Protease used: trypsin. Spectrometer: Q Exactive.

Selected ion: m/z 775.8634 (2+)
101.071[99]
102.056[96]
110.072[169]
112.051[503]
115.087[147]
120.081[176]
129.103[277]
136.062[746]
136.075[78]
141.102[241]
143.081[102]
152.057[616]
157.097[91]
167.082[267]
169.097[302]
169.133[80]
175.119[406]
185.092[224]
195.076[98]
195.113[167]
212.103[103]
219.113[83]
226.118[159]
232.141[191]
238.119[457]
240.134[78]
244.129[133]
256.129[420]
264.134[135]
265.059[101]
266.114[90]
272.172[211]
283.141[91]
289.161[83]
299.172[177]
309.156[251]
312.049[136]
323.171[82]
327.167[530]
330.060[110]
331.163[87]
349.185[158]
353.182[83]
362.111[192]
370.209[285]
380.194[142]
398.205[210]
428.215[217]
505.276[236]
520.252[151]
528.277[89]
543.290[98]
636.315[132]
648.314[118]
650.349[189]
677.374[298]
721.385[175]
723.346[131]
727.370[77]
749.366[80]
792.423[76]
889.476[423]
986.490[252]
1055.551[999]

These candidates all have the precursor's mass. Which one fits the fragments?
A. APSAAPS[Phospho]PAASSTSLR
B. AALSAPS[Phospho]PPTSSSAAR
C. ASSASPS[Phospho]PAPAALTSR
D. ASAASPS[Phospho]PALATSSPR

A; APSAAPS[Phospho]PAASSTSLR. Matched fragment ions of the b and y series: 9 for A, 2 for B, 1 for C and 2 for D.

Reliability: 99%
Ion assignments:
y1 175.12
y6 650.35
y7 721.39
y8 792.42
y9 889.48
b2 169.10
b3 256.13
b4 327.17
b5 398.21
y11-98 1055.55
y11-98^2+ 528.28
b3-18 238.12
b4-18 309.16
b5-18 380.19
a2 141.10
a4 299.17
a5 370.21
internal AAP 240.13
internal PS[Phospho]P 362.11